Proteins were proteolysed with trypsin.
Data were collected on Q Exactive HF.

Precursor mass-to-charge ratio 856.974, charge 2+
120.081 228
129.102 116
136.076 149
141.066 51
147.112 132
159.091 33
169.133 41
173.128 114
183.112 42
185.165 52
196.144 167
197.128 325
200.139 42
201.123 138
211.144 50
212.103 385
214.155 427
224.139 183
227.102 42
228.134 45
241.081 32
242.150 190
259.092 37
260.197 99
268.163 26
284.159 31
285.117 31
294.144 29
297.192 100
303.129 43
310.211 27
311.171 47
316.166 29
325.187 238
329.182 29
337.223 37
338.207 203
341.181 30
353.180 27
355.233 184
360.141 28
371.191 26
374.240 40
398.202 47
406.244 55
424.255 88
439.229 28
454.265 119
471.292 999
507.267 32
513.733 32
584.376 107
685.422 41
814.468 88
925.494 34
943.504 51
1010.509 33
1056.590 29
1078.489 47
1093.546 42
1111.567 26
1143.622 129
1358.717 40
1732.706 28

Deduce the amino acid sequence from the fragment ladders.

With a charge of 2+, the precursor at m/z 856.974 amounts to 1711.933 Da as a neutral molecule.

y ions read from the C-terminal end; the starting point is water plus a proton (19.018):
y1 147.112: +128.094 = K
y2 260.197: +113.085 = L/I
y3 374.240: +114.043 = N
y4 471.292: +97.052 = P
y5 584.376: +113.084 = L/I
y6 685.422: +101.046 = T
y7 814.468: +129.046 = E
y8 943.504: +129.036 = E
y9 1056.590: +113.086 = L/I
y10 1143.622: +87.032 = S
y12 1358.717: +215.095 = maybe N + T, or Q + S; order not shown
Last y ion to MH+: 354.22 = a gap (residues unknown)

Reading the b ions from the N-terminus, with a proton (1.007) as the start:
b2 242.150: +241.143 = maybe L/I + Q; order not shown
b3 355.233: +113.083 = L/I

These singly charged ions give only part of the sequence: [gap 241.143]L[gap 215.095]SLEETLPNLK. L stands for leucine or isoleucine, which have the same mass.

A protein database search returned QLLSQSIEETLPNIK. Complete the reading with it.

241.143 Da is QL, whose residues add up to 241.143.
215.095 Da is SQ, whose residues add up to 215.091.
Total: 1711.936 Da calculated, 1711.933 Da from the precursor.

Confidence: 99%
Peak assignments: 471.292 y4 | 214.155 a2 | 212.103 int(PN) | 325.187 int(LPN) | 338.207 b3-17 | 242.150 b2 | 355.233 b3 | 224.139 b2-18 | 201.123 int(LS) | 147.112 y1 | 1143.622 y10 | 454.265 y4-17 | 129.102 y1-18 | 173.128 int(LS-28) | 584.376 y5 | 260.197 y2 | 424.255 b4-18 | 814.468 y7 | 943.504 y8 | 211.144 int(LP) | 311.171 int(LSQ-18) | 228.134 int(NI) | 303.129 int(SQS) | 183.112 int(LS-18) | 200.139 int(NI-28) | 685.422 y6 | 374.240 y3 | 1358.717 y12 | 337.223 b3-18 | 259.092 int(EE) | 925.494 y8-18 | 1010.509 b9-18 | 241.081 int(EE-18) | 285.117 int(SQS-18) | 329.182 int(LSQ) | 1056.590 y9 | 360.141 int(EET) | 1111.567 b10-18